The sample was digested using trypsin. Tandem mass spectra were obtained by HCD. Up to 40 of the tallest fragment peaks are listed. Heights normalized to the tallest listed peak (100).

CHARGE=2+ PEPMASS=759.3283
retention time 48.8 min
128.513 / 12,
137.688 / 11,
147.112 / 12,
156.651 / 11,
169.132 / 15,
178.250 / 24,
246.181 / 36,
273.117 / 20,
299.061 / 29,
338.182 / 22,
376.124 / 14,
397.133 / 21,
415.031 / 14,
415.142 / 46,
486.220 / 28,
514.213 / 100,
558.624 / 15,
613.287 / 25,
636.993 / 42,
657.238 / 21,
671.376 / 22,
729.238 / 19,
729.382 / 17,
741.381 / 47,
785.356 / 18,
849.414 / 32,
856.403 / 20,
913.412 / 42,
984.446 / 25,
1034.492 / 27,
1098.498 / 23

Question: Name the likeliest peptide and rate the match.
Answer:
- SANM(+15.99)NAGAM(+15.99)NSVYR [0.99]

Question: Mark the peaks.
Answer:
y2 338.18
y6 785.36
y7 856.40
y8 913.41
y9 984.45
y10 1098.50
b3 273.12
y8-CH4SO 849.41
y10-CH4SO 1034.49
internal NM(+15.99)N 376.12